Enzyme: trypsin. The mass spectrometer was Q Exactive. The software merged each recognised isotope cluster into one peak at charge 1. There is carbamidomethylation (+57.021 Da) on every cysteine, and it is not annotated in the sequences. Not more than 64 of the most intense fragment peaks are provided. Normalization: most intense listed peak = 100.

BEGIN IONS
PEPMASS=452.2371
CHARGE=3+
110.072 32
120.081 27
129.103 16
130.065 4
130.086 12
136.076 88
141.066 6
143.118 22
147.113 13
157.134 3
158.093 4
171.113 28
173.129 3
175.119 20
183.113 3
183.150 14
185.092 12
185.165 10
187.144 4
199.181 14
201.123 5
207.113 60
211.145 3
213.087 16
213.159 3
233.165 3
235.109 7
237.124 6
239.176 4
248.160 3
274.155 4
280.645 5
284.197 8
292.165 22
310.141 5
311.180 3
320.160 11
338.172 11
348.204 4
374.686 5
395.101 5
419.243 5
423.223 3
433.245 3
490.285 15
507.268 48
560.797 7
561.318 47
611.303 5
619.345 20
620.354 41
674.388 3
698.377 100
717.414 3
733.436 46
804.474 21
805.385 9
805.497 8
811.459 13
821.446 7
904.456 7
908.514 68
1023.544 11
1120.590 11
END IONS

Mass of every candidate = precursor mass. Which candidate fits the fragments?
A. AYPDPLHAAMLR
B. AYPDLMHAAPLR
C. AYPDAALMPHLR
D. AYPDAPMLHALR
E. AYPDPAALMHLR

Answer: A
Looking at matched b and y ions, we get 11 for A, 6 for B, 7 for C, 7 for D and 7 for E.

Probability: 0.99
Peak assignments:
imm(H): 110.072
imm(Y): 136.076
y1-NH3: 158.093
y1: 175.119
PL-CO internal: 183.150
PD-CO internal: 185.092
a2: 207.113
PL internal: 211.145
PD internal: 213.087
b2: 235.109
PDP internal: 310.141
PLH internal: 348.204
y3: 419.243
PDPL internal: 423.223
y4: 490.285
y10^2+: 560.797
y5: 561.318
y6: 698.377
y7: 811.459
y8: 908.514
y9: 1023.544
y10: 1120.590